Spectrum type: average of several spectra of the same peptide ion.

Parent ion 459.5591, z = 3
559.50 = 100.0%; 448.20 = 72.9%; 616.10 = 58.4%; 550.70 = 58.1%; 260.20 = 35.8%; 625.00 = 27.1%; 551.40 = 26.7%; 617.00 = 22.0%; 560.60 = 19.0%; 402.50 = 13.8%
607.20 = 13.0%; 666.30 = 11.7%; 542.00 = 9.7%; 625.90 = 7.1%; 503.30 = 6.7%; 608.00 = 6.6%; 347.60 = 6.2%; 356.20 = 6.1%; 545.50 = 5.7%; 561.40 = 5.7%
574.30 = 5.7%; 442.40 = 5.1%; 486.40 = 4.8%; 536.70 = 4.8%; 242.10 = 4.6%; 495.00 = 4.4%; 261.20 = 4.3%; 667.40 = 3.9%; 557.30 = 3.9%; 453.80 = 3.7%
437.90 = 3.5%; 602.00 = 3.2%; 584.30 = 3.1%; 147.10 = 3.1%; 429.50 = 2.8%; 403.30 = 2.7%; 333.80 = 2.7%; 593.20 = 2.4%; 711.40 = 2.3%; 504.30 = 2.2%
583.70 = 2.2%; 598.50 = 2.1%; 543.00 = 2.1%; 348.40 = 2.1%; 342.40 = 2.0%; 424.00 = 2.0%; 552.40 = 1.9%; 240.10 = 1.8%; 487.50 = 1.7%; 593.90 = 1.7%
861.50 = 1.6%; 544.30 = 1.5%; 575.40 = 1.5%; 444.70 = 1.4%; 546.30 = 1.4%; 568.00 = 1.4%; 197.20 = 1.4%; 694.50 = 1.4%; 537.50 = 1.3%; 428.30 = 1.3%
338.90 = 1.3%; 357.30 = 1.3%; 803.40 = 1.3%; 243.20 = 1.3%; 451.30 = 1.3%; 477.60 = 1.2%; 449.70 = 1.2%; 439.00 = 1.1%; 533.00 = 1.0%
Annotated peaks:
y1	147.10
y2	260.20
y5(2+)	333.80
b6(2+)	356.20
y6(2+)	402.50
b7(2+)	437.90
b8(2+)	495.00
y4	503.30
y4 iso1	504.30
b9-18(2+) or b9-17(2+)	550.70
b9(2+)	559.50
b5	574.30
b5 iso1	575.40
b10-18(2+) or b10-17(2+)	607.20
b10(2+)	616.10
y10(2+)	625.00
y5	666.30
y5 iso1	667.40
b6	711.40
Best candidate: KQCVDHYNEIK [secure]
Calculated mass: 1375.6554 Da; Share of listed intensity explained: 57%; Protein's organism: Rattus norvegicus

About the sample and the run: The sample was obtained from Rattus norvegicus. The fragments were produced by CID. Low-resolution MS/MS; allow 0.5 m/z on fragment masses.